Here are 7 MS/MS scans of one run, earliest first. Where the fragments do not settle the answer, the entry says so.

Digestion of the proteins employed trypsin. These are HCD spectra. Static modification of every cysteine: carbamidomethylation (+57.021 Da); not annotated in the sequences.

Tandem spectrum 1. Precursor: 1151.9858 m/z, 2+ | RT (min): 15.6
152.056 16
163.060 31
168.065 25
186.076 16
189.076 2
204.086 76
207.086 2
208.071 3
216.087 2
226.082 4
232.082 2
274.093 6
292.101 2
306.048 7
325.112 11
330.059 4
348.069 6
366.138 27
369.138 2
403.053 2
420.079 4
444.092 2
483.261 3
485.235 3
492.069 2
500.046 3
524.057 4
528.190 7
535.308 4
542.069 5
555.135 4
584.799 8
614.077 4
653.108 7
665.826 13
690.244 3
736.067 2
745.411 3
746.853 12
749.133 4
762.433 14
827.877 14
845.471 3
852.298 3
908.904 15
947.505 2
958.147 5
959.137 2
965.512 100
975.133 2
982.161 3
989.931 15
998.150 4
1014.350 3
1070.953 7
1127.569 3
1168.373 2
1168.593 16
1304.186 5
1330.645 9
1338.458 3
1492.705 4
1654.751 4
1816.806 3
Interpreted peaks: none
Call: unassigned
Neutral mass: 2301.957 Da

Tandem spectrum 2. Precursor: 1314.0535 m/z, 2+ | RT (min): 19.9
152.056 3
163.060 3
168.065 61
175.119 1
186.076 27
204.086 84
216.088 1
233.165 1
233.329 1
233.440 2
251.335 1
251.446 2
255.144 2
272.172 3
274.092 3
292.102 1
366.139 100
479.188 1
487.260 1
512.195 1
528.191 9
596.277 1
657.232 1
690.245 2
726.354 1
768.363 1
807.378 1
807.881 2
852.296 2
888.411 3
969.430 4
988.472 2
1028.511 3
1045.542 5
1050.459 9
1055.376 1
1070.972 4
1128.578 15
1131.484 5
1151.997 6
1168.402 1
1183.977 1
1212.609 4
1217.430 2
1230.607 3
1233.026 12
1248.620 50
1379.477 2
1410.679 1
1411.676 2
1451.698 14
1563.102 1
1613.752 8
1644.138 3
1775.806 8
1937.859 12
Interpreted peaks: HexNAc-2H2O = 168.065, y1 = 175.119, HexNAc-H2O = 186.076, HexNAc = 204.086, a2 = 233.165, y2-NH3 = 255.144, y2 = 272.172, HexHexNAc = 366.139, y5 = 487.260, Hex2HexNAc = 528.191, Y2 2+ = 726.354, y8-NH3 = 768.363, Y3 2+ = 807.378, Y3 2+ 13C = 807.881, Y4 2+ = 888.411, Y5 2+ = 969.430, Y0 = 1045.542, Y1 = 1248.620, Y2 = 1451.698, Y3 = 1613.752, Y4 = 1775.806, Y5 = 1937.859
Call: FLPSNGSAPR with an N-glycan of about 1582 Da, composition not settled
Probability: 90%
Neutral mass: 2626.092 Da

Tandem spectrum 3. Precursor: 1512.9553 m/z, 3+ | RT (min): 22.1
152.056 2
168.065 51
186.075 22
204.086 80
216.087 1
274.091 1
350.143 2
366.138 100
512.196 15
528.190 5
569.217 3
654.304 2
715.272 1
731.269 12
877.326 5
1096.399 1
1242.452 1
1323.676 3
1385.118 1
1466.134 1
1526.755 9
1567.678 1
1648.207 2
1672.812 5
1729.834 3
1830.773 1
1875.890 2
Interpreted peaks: none
Call: none found
Neutral mass: 4535.844 Da

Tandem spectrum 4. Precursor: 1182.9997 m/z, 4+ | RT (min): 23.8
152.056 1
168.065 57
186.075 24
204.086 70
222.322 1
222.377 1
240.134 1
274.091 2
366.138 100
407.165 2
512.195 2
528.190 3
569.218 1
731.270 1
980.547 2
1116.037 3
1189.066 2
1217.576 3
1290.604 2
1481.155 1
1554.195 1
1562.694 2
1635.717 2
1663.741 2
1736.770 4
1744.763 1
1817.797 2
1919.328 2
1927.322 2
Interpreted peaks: none
Call: unknown
Neutral mass: 4727.970 Da

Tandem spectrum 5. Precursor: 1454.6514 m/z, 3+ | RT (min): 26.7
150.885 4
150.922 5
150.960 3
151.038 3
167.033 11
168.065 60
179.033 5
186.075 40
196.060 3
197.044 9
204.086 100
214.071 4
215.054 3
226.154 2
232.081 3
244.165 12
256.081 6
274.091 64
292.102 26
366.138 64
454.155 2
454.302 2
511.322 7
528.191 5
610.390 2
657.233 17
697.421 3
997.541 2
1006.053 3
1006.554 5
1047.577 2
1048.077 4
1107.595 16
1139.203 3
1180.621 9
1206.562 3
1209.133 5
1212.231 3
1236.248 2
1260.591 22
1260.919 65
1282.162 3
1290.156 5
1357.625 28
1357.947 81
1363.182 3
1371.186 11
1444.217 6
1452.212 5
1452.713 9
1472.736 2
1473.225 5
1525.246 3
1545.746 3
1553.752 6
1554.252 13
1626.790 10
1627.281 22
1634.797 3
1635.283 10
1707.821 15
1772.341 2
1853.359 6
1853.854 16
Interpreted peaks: HexNAc-2H2O = 168.065, HexNAc-H2O = 186.075, HexNAc = 204.086, y2-H2O = 226.154, y2 = 244.165, NeuAc-H2O = 274.091, NeuAc = 292.102, HexHexNAc = 366.138, y4 = 454.302, y5 = 511.322, Hex2HexNAc = 528.191, y6 = 610.390, HexHexNAcNeuAc = 657.233, y7 = 697.421, Y0 2+ = 1006.053, Y0 2+ 13C = 1006.554, Y1 2+ = 1107.595, Y1+Fuc 2+ = 1180.621, Y2 2+ = 1209.133, Y2+Fuc 2+ = 1282.162, Y3 2+ = 1290.156, Y4 2+ = 1371.186, Y5 2+ = 1452.212, Y5 2+ 13C = 1452.713
Call: KLHINHNN[+2350.8304]LTESVGPLPK
Probability: 90%
Modified residues: an N-glycan of composition HexNAc4Hex5Fuc1NeuAc2 on N8 | Calculated monoisotopic mass: 4360.9314 Da | Error: +0.2 ppm | Explained intensity: 54% | Neutral mass: 4360.932 Da

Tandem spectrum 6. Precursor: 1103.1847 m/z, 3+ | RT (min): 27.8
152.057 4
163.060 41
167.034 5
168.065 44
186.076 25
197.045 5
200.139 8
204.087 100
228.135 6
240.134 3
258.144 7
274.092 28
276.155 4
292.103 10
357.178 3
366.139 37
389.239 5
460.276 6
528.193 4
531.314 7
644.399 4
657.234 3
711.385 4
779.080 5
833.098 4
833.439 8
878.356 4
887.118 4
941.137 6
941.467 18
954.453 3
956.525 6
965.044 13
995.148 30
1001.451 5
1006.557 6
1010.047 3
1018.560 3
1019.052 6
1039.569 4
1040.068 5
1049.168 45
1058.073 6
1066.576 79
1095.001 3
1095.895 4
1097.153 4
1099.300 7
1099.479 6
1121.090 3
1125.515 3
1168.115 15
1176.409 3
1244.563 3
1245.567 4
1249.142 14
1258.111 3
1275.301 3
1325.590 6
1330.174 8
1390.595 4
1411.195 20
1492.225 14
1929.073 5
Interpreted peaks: HexNAc-2H2O = 168.065, HexNAc-H2O = 186.076, a2 = 200.139, HexNAc = 204.087, b2 = 228.135, y2-H2O = 258.144, y2 = 276.155, b3 = 357.178, HexHexNAc = 366.139, y3 = 389.239, y4 = 460.276, Hex2HexNAc = 528.193, y5 = 531.314, y6 = 644.399, Y1 3+ = 711.385, Y2 3+ = 779.080, Y3 3+ = 833.098, Y3 3+ 13C = 833.439, Y4 3+ = 887.118, Y5 3+ = 941.137, Y5 3+ 13C = 941.467, Y0 2+ = 965.044, Y1 2+ = 1066.576, Y2 2+ = 1168.115, Y3 2+ = 1249.142, Y4 2+ = 1330.174, Y5 2+ = 1411.195, Y0 = 1929.073
Call: NLEKNSTKQEILAALEK plus an N-glycan near 1378 Da; its composition is open
Probability: 90%
Neutral mass: 3306.532 Da

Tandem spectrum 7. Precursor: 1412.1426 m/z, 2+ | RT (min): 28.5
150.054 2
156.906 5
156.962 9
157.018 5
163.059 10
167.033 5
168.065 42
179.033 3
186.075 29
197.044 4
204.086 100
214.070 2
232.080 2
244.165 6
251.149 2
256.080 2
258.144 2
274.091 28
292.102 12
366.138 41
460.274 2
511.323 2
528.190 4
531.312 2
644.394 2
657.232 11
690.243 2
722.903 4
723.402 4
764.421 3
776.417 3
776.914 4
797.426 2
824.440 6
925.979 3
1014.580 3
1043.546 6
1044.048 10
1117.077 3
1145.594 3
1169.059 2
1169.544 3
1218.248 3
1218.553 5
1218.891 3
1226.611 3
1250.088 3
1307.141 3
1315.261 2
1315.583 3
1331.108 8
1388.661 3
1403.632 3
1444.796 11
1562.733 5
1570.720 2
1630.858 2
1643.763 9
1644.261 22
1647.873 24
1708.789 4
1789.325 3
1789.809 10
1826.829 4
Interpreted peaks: HexNAc-2H2O = 168.065, HexNAc-H2O = 186.075, HexNAc = 204.086, y2-H2O = 258.144, HexHexNAc = 366.138, y4 = 460.274, Hex2HexNAc = 528.190, y5 = 531.312, y6 = 644.394, Y0 2+ = 722.903, Y0 2+ 13C = 723.402, Y1 2+ = 824.440, Y2 2+ = 925.979, y9 = 1014.580, Y5 2+ = 1169.059, Y0 = 1444.796, Y1 = 1647.873
Call: NSTKQEILAALEK with an N-glycan of about 1378 Da, composition not settled
Probability: 90%
Neutral mass: 2822.271 Da